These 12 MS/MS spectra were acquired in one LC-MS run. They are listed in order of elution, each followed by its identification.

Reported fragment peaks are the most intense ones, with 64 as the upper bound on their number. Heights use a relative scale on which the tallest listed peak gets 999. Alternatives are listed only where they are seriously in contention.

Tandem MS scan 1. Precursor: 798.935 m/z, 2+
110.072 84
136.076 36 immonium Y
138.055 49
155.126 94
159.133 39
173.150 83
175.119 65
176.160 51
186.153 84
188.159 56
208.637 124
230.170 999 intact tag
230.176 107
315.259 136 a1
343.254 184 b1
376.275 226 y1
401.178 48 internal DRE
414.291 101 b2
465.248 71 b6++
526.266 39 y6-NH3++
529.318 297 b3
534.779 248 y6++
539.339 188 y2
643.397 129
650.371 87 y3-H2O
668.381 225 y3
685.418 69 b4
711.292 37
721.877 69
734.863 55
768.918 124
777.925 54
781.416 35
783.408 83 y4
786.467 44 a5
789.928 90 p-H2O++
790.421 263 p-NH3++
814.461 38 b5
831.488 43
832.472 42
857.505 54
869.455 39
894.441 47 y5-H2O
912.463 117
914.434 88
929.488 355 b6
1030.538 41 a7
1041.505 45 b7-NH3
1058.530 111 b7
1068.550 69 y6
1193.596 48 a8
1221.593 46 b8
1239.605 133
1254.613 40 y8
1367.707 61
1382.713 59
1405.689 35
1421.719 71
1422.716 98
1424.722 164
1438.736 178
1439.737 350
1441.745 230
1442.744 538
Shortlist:
1. [+229.1629]-IADREDEYK[+229.1629] (very strong)
Cleavages seen: 8 of 8
Protein: Splicing factor 3B subunit 1 (SF3B1, O75533)

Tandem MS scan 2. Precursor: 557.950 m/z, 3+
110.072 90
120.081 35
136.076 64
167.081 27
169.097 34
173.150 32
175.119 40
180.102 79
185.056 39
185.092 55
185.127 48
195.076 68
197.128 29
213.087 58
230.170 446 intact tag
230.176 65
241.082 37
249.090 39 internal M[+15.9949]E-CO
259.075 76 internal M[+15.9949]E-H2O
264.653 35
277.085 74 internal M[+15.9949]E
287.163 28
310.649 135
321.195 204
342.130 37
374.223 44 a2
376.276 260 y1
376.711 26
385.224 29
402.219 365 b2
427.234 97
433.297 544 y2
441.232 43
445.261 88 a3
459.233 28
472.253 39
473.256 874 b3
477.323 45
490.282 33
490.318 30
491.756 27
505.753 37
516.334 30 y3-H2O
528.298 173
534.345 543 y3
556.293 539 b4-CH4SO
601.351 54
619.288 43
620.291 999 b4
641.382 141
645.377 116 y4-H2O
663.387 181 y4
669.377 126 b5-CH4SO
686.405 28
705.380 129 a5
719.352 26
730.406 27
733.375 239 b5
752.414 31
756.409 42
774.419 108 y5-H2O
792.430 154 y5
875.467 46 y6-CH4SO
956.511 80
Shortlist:
1. [+229.1629]-GDAM[+15.9949]IM[+15.9949]EETGK[+229.1629] (very strong)
Cleavages seen: 9 of 10
Protein: Proliferation-associated protein 2G4 (PA2G4, Q9UQ80)

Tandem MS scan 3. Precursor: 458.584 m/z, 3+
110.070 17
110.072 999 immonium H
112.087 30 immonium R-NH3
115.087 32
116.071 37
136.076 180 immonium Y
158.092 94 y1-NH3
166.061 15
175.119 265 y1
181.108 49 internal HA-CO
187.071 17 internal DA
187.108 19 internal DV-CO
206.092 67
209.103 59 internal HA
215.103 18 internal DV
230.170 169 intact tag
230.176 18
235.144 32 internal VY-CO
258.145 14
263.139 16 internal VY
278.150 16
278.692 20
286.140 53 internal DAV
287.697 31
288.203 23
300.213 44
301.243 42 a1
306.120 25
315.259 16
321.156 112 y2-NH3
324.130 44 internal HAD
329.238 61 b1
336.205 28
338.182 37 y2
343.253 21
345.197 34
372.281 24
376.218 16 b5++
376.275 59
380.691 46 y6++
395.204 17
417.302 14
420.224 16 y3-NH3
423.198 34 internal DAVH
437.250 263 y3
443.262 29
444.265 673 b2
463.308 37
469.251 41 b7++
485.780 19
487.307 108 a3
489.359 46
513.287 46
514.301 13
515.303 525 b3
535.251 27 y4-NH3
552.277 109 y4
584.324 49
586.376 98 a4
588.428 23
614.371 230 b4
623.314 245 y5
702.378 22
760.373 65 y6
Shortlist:
1. [+229.1629]-VDAVHADVYR (very strong)
Cleavages seen: 9 of 9
Protein: Condensin complex subunit 2 (NCAPH, Q15003)

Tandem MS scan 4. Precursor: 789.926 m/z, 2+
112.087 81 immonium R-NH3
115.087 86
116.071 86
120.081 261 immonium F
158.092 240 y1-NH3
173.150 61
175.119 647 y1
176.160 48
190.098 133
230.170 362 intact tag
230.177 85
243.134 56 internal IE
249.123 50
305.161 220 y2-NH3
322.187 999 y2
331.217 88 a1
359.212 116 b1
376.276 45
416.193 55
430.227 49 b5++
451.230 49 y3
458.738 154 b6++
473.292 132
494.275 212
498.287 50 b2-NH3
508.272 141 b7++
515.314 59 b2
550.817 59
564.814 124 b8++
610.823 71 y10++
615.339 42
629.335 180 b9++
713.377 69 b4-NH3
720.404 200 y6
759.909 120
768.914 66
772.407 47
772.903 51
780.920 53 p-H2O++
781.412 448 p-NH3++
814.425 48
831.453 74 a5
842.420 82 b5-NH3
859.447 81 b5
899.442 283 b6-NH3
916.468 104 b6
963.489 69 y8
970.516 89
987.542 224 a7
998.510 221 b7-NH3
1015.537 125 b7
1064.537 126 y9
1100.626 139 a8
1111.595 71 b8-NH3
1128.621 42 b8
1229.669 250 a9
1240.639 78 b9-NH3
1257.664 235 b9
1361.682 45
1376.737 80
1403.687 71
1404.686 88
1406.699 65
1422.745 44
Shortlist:
1. [+229.1629]-ERTNEGVIEFR (very strong)
Cleavages seen: 9 of 10
Protein: Serine/arginine-rich splicing factor 6 (SRSF6, Q13247)

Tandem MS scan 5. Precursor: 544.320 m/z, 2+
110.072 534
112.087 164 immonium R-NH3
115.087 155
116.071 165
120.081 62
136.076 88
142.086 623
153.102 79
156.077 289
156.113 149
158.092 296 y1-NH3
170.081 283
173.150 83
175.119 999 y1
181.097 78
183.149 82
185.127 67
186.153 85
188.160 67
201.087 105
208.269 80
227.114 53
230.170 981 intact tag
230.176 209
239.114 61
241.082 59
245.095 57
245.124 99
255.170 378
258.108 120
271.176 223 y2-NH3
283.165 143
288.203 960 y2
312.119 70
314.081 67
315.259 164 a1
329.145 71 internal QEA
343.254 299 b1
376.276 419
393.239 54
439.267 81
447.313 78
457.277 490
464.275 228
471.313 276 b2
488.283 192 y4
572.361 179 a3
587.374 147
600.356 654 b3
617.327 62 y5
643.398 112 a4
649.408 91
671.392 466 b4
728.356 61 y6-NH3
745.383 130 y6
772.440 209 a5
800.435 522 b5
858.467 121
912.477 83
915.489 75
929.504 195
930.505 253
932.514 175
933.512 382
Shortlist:
1. [+229.1629]-LQEAELR (very strong)
Cleavages seen: 6 of 6
Protein: A-kinase anchor protein 17A (AKAP17A, Q02040)

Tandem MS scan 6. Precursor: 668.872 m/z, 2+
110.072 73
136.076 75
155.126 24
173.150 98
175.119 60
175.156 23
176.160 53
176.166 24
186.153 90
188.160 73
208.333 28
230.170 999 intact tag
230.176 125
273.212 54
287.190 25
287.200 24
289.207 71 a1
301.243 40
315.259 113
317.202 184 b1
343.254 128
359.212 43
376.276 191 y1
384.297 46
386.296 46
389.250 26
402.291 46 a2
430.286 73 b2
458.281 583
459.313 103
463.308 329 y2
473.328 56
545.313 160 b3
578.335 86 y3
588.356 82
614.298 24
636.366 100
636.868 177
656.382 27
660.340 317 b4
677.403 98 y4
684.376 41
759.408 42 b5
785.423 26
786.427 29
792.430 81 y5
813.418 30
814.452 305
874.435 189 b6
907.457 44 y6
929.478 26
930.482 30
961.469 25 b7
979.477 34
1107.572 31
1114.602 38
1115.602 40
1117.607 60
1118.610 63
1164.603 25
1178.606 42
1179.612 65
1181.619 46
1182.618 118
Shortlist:
1. [+229.1629]-SIDDVDSK[+229.1629] (very strong)
Cleavages seen: 7 of 7
Protein: Phospholipase D1 (PLD1, Q13393)

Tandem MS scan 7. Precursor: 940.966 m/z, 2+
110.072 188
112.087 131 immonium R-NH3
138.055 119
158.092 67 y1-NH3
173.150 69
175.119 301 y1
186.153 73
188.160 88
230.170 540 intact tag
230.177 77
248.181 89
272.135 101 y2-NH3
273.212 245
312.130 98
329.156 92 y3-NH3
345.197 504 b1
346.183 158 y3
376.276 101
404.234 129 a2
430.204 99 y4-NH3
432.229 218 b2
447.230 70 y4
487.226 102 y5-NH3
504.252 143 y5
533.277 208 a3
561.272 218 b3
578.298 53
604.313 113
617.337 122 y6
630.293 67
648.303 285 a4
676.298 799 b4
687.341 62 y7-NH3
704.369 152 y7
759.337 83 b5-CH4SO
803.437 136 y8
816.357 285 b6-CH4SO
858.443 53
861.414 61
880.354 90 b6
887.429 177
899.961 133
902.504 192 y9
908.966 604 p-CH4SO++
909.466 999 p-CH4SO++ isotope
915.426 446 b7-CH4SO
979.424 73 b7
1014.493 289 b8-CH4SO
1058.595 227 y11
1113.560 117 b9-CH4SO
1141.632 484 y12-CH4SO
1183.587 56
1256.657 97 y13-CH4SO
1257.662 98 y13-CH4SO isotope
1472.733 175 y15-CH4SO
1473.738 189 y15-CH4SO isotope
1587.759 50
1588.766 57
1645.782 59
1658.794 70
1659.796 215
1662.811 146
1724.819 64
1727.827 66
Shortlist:
1. [+229.1629]-DSEDM[+15.9949]GVVVSLGTGNR (very strong)
Cleavages seen: 14 of 15
Protein: Double-stranded RNA-specific adenosine deaminase (ADAR, P55265)

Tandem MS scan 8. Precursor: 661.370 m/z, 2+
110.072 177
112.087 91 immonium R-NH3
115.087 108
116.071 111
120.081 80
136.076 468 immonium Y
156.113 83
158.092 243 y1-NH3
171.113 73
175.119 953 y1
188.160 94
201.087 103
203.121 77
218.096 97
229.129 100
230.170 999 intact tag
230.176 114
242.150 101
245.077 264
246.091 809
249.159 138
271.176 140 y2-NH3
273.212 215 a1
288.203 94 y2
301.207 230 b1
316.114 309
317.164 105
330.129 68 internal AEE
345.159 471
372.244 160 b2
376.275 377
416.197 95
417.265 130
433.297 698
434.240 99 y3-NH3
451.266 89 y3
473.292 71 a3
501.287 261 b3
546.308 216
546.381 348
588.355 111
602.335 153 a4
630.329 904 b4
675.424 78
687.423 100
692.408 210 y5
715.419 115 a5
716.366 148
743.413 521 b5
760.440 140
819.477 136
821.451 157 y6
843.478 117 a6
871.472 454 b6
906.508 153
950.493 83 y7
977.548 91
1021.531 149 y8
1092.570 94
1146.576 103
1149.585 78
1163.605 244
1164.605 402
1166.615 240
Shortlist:
1. [+229.1629]-AAEELQYLR (very strong)
Cleavages seen: 8 of 8
Protein: Sorting nexin-13 (SNX13, Q9Y5W8)

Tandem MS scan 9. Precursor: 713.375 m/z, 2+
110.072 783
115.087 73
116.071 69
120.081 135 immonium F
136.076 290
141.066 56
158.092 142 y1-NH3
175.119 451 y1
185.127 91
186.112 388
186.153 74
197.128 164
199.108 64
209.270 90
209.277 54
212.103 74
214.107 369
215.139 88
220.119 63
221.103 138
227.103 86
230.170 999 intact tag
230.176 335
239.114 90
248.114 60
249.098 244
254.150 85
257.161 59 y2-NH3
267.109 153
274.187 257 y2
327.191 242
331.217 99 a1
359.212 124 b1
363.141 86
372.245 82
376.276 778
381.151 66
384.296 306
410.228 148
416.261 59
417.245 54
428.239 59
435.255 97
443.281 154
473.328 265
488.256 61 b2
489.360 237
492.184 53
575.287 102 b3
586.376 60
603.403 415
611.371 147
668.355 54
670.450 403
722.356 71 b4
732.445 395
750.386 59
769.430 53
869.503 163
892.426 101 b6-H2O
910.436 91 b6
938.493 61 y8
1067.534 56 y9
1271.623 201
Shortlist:
1. [+229.1629]-EESFTSLEVR (very strong)
Cleavages seen: 7 of 9
Protein: Transcriptional regulator ATRX (ATRX, P46100)

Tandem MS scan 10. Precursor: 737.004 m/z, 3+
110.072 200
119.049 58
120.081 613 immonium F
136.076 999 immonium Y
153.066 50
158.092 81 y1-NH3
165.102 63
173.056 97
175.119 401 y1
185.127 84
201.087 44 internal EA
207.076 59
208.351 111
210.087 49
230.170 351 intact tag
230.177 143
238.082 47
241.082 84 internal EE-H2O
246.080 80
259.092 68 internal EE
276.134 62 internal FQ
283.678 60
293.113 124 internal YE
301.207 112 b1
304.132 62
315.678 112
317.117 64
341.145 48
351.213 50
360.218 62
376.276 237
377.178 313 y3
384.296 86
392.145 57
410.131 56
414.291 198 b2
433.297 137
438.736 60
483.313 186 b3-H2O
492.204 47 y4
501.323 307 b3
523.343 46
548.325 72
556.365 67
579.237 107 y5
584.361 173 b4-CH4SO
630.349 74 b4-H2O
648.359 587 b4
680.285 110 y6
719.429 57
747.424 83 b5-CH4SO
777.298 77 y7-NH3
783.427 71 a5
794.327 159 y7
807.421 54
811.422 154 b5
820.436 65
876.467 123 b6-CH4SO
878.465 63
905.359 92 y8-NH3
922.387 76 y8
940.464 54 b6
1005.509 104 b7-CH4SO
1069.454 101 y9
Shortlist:
1. [+229.1629]-ALSM[+15.9949]YEEAFQNTSDSDR (very strong)
Cleavages seen: 14 of 16
Protein: Nuclear pore complex protein Nup98-Nup96 (NUP98, P52948)

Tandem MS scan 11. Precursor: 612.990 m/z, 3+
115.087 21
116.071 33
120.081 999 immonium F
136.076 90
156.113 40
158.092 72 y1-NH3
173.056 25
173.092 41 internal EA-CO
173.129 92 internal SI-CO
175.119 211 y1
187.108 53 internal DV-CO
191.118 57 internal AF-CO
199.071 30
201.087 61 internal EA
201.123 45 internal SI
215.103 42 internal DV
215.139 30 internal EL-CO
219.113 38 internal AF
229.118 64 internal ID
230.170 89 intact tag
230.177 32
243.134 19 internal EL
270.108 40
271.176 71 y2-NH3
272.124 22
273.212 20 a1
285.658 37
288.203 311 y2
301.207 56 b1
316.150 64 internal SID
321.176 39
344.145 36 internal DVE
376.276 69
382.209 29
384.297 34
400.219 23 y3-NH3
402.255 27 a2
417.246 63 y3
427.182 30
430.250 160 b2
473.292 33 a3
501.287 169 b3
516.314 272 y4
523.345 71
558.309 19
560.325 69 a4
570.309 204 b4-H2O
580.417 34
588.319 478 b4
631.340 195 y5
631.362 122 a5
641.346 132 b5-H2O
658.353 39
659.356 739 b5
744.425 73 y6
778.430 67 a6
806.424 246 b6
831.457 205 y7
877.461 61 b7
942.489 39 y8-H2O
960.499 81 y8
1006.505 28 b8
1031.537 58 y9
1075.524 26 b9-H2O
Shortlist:
1. [+229.1629]-AEASAFAESIDVELR (very strong)
Cleavages seen: 14 of 14
Protein: Periplakin (PPL, O60437)

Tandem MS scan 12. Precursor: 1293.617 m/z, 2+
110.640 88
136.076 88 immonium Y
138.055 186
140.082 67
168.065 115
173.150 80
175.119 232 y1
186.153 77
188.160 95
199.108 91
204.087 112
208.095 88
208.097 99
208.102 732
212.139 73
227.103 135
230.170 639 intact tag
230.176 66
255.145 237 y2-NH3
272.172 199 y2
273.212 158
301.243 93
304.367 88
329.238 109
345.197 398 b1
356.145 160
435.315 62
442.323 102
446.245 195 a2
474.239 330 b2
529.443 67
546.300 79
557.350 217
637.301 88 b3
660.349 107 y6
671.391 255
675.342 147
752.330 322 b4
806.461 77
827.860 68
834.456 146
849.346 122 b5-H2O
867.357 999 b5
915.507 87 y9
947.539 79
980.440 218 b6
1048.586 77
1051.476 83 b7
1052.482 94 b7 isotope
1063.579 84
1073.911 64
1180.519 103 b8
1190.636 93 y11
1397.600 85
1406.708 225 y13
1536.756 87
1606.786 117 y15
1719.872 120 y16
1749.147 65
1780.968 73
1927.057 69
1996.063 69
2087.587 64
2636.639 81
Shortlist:
1. [+229.1629]-DEYDDLAESEQFGVVMGTVPR (very strong)
Cleavages seen: 13 of 20
Protein: Protein diaphanous homolog 1 (DIAPH1, O60610)

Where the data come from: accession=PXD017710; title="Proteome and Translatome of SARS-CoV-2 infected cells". The sample was obtained from Homo sapiens. Digestion of the proteins employed trypsin. Mass spectrometer Q Exactive HF, fragmentation HCD.